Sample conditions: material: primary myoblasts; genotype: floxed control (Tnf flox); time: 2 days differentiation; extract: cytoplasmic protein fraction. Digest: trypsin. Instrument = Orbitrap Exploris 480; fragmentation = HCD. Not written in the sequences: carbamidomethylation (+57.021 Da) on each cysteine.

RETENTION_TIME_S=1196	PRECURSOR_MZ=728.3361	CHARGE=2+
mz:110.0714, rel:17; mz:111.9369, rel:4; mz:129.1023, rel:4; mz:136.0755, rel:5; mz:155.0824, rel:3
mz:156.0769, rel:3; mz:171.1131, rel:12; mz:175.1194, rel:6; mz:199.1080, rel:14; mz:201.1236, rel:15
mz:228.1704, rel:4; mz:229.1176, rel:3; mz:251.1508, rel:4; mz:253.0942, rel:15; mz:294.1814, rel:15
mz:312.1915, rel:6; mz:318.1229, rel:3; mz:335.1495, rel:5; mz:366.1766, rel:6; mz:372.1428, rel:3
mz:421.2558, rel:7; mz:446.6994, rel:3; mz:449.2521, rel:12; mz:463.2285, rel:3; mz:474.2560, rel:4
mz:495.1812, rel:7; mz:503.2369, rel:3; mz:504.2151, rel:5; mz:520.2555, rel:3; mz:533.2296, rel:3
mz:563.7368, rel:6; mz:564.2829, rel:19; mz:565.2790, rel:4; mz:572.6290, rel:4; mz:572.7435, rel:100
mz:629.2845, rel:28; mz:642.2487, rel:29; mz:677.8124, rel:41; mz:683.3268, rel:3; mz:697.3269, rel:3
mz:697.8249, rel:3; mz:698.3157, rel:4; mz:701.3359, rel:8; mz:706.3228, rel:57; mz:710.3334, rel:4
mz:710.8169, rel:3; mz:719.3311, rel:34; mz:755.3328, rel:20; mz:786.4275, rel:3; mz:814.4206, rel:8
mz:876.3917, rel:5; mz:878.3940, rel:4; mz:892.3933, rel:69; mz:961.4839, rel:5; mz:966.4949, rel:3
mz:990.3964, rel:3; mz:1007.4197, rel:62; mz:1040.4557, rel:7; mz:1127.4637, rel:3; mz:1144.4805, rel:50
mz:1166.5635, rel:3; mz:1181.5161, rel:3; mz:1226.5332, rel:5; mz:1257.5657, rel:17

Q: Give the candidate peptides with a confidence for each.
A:
1. TPIHDHIFCCR - confident

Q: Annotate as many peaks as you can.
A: 110.0714 immonium H, 171.1131 a2, 175.1194 y1, 199.1080 b2, 251.1508 internal IH, 253.0942 internal HD, 294.1814 b3-H2O, 312.1915 b3, 318.1229 y2-NH3, 335.1495 y2, 366.1766 internal IHD, 421.2558 a4, 446.6994 y6²⁺, 449.2521 b4, 463.2285 internal PIHD, 495.1812 y3, 503.2369 internal IHDH, 504.2151 y7²⁺, 563.7368 y8-H2O²⁺, 564.2829 b5, 572.7435 y8²⁺, 629.2845 y9²⁺, 642.2487 y4, 677.8124 y10²⁺, 683.3268 b6-H2O, 701.3359 b6, 719.3311 parent-H2O²⁺, 755.3328 y5, 786.4275 a7, 814.4206 b7, 892.3933 y6, 961.4839 b8, 990.3964 y7-NH3, 1007.4197 y7, 1144.4805 y8, 1257.5657 y9

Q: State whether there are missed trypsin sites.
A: Count: 0.